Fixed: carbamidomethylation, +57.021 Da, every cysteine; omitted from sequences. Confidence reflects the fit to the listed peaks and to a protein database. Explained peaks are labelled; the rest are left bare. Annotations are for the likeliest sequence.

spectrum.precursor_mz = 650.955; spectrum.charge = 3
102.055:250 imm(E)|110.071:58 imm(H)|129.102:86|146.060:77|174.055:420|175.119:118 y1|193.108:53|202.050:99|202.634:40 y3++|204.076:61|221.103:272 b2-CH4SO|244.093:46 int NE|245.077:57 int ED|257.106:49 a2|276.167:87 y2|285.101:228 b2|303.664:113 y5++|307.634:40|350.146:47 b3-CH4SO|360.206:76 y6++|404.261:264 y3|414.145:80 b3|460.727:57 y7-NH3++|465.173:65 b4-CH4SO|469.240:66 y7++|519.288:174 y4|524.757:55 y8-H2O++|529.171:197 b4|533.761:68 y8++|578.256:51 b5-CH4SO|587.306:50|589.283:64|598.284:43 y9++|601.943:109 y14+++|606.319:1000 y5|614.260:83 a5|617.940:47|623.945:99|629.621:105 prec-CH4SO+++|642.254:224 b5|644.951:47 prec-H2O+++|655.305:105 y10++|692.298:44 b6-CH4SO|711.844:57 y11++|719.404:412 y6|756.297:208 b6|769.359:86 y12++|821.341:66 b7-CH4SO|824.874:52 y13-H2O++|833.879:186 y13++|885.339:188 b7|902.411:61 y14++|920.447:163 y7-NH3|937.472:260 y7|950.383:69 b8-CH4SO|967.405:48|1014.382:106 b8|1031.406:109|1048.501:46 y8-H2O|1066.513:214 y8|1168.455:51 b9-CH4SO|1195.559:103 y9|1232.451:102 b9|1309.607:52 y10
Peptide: M[+15.9949]HEDINEEW[+31.9898]ISDKTR - 90%
Formula: C80H123N23O32S; Intensity explained: 84%; Bonds covered: 14 of 14; From protein: NADH-ubiquinone oxidoreductase 75 kDa subunit, mitochondrial (NDUFS1, P28331); Residues: 277-291; Observed mass: 1949.843 Da; Order not shown by the fragments: none

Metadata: The sample derives from Homo sapiens. Sample details: material: right atrium biopsy; clinical group: mitral valve regurgitation; fraction: 10. Proteins were subjected to digestion with trypsin. The fragmentation method was HCD, and the measurements were made on Q Exactive.